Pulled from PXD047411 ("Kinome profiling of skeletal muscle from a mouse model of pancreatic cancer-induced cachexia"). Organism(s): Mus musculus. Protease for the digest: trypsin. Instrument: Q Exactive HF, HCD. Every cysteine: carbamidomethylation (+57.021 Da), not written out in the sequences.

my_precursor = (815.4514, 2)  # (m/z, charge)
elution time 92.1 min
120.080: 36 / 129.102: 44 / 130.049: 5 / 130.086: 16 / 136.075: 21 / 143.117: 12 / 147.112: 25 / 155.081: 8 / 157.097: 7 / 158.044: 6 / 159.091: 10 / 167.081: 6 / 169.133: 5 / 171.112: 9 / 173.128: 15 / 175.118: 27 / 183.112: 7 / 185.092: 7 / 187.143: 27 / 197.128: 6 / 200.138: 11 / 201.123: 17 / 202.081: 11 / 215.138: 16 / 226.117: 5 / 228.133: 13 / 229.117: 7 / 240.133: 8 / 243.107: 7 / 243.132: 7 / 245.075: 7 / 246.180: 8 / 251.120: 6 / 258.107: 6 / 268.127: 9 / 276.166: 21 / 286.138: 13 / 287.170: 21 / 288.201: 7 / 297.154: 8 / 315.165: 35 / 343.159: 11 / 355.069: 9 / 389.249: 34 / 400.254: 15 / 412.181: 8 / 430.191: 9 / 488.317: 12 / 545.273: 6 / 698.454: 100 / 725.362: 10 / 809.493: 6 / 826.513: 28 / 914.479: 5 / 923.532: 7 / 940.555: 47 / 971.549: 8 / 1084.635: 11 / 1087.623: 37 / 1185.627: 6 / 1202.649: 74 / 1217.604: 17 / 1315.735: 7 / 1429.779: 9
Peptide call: LSGGIDFNQPLVITR - firm
Molecular formula: C73H120N20O22 | Calculated monoisotopic mass: 1628.8886 Da | Matched intensity: 69% | Source protein: PDZ and LIM domain protein 3 (Pdlim3, O70209) | Location: 17-31 | Species: Mus musculus | Neutral mass: 1628.888 Da | Residues whose order the peaks leave open: L1-S2, P10-L11
Peak identities: {"120.080": "Imm-F", "143.117": "GI-CO internal", "171.112": "GI internal", "173.128": "a2", "175.118": "y1", "183.112": "b2-H2O", "187.143": "IT-CO internal", "197.128": "IT-H2O internal", "201.123": "b2", "202.081": "SGG internal", "215.138": "IT internal", "226.117": "QP internal", "228.133": "GGI internal", "229.117": "ID internal", "240.133": "b3-H2O", "243.107": "NQ internal", "276.166": "y2", "286.138": "GID internal", "287.170": "a4", "297.154": "b4-H2O", "315.165": "b4", "343.159": "GGID internal", "389.249": "y3", "488.317": "y4", "698.454": "y6", "809.493": "y7-NH3", "826.513": "y7", "923.532": "y8-NH3", "940.555": "y8", "1087.623": "y9", "1185.627": "y10-NH3", "1202.649": "y10", "1315.735": "y11", "1429.779": "y13"}